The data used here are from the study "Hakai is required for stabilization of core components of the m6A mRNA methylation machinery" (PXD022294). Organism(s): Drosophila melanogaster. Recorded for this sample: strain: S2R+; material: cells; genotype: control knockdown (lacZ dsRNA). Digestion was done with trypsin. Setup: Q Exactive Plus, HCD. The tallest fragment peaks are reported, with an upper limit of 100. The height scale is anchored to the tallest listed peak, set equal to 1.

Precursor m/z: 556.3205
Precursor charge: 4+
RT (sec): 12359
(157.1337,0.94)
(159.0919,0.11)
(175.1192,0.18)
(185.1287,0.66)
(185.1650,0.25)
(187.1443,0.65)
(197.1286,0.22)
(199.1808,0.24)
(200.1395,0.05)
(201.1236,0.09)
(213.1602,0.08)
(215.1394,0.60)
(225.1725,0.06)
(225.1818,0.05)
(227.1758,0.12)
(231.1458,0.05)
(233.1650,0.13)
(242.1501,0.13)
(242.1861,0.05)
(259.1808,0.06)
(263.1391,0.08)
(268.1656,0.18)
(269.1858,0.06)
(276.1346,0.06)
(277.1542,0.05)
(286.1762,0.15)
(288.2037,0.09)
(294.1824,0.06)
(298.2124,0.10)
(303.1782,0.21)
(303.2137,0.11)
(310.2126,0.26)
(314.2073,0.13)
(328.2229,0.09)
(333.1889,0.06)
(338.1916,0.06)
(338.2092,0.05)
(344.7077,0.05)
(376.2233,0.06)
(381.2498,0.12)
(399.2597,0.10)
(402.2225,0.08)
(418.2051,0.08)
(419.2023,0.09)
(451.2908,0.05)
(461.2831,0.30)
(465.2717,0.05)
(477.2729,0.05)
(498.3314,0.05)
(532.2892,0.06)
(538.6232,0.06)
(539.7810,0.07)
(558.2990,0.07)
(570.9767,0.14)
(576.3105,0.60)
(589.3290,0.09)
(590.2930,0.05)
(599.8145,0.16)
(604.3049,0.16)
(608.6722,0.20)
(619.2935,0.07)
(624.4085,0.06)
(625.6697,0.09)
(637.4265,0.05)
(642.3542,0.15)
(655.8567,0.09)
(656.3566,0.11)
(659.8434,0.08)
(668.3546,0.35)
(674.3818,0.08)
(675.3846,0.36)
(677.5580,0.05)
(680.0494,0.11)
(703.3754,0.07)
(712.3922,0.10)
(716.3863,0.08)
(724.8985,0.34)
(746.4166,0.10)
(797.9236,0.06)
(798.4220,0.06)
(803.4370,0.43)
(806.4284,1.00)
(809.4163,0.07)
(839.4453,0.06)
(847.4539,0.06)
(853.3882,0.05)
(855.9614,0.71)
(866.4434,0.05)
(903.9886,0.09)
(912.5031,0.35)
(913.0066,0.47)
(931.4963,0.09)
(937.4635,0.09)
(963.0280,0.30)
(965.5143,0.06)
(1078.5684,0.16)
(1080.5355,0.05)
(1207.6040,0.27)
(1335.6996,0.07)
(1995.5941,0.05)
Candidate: LAITLVYLKEFQGAVDSARK 99%
Molecular formula: C102H168N26O29
Monoisotopic mass: 2221.2471 Da
Precursor error: +2.6 ppm
Protein: Clathrin heavy chain (Chc, P29742)
Protein's organism: Drosophila melanogaster
Precursor neutral mass: 2221.253 Da
Order not shown by the fragments: L1-A2, S17-A18, R19-K20
Assigned peaks:
303.2137,y2+
461.2831,y4+
231.1458,y4++
576.3105,y5+
675.3846,y6+
338.1916,y6++
746.4166,y7+
803.4370,y8+
402.2225,y8++
931.4963,y9+
1078.5684,y10+
539.7810,y10++
1207.6040,y11+
604.3049,y11++
1335.6996,y12+
668.3546,y12++
724.8985,y13++
806.4284,y14++
855.9614,y15++
570.9767,y15+++
912.5031,y16++
608.6722,y16+++
963.0280,y17++
642.3542,y17+++
680.0494,y18+++
185.1287,b2+
298.2124,b3+
399.2597,b4+
558.2990,y5-H2O+
659.8434,y12-NH3++
716.3863,y13-NH3++
847.4539,y15-NH3++
903.9886,y16-NH3++
381.2498,b4-H2O+
157.1337,a2+
185.1650,int. LV-CO
187.1443,int. IT-CO
197.1286,int. IT-H2O
213.1602,int. LV
215.1394,int. IT
242.1861,int. LK
263.1391,int. VY
268.1656,int. AIT-H2O
276.1346,int. FQ
277.1542,int. YL
286.1762,int. AIT
310.2126,int. ITL-H2O
314.2073,int. TLV
328.2229,int. ITL
376.2233,int. LVY
477.2729,int. TLVY
913.0066,y16++ M+1